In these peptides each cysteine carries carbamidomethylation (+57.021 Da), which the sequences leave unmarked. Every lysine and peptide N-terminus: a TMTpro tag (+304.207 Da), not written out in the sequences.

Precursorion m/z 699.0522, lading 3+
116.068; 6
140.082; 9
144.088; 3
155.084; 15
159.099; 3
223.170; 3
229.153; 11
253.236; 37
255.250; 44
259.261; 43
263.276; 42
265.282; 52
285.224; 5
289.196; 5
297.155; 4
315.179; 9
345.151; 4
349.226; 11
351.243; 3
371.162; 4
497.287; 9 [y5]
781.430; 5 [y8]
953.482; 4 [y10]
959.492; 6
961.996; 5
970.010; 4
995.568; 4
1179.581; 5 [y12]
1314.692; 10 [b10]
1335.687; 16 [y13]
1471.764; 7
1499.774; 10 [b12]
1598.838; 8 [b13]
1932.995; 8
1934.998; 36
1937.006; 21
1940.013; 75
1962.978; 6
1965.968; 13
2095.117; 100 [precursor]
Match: GLLGDRPEGDNAVPGAPR
Estimated probability: 90%
Formula: C83[13C]7H148N26[15N]2O29 | Calculated mass: 2094.1143 Da | Mass error: +9.8 ppm | Matched intensity: 25% | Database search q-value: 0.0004 | Source protein: Lysosomal dipeptide transporter MFSD1 (Mfsd1, G3I516) | Residues: 10-27 | Taxon: Cricetulus griseus | Precursor neutral mass: 2094.135 Da | Order not shown by the fragments: G1-D5, P7-E8, G9-D10, N11-A12, P14-R18

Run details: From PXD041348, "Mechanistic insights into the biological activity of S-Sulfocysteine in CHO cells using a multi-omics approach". Species: Cricetulus griseus. Recorded for this sample: run type: fraction series; strain: CHO-K1 GS; material: cells; extract: tryptic peptides, high pH reversed-phase fraction; fraction: fraction 2. The protein sample was treated with trypsin for digestion. Mass spectrometer used: timsTOF Pro.